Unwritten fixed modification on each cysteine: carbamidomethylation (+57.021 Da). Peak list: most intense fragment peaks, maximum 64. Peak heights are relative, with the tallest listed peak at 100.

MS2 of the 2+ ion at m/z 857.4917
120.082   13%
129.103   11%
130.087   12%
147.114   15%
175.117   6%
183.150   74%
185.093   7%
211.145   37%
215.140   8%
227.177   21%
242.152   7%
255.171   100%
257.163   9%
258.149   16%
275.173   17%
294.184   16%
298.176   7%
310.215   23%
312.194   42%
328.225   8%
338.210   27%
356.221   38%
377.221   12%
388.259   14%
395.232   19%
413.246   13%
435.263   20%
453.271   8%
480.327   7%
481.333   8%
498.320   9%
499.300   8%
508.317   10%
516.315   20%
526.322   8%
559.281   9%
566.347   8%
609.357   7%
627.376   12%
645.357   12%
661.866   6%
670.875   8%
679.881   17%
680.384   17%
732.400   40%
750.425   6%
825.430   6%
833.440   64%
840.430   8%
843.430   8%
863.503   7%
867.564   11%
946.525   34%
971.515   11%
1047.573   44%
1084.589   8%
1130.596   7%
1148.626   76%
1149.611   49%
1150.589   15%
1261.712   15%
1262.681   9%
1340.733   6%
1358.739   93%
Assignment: [Formyl]-LLTPITTLTSEQIQK
Confidence in the match: 85%
Modifications: formylation on the N-terminus
Precursor mass error: +7.5 ppm
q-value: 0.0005
Source protein: Collagen alpha-3(VI) chain (COL6A3, P12111)
Protein positions: 1404-1418
Species: Homo sapiens
Measured neutral mass: 1712.969 Da
Order not fixed by the main ion series: L1-L2
Fragment matches: y(1) +K 147.114 | y(2) +Q 275.173 | y(3) +I 388.259 | y(4) +Q 516.315 | y(5) +E 645.357 | y(6) +S 732.400 | y(7) +T 833.440 | y(8) +L 946.525 | y(9) +T 1047.573 | y(10) +T 1148.626 | y(11) +I 1261.712 | y(12) +P 1358.739 | y(12)^2 679.881 | b(2) +[Formyl]-LL 255.171 | b(3) +T 356.221 | b(4) +P 453.271 | b(5) +I 566.347 | y(1)-18 129.103 | y(1)-17 130.087 | y(2)-18 257.163 | y(2)-17 258.149 | y(10)-18 1130.596 | y(12)-18 1340.733 | y(12)-18^2 670.875 | b(3)-18 338.210 | b(4)-18 435.263 | a(2) 227.177 | a(3) 328.225 | int PI-28 183.150 | int PI 211.145 | int LT 215.140 | int QI 242.152 | int LTP-18 294.184 | int LTP 312.194 | int PITTLT 627.376 | y(12)^2 M+1 680.384

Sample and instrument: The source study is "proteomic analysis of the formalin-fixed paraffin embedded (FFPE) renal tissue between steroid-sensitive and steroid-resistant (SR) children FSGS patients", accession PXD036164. The sample was obtained from Homo sapiens. Conditions of this sample: material: kidney biopsy, formalin-fixed paraffin-embedded; clinical group: focal segmental glomerulosclerosis (children). The protease here was trypsin. Instrument: Q Exactive HF, HCD.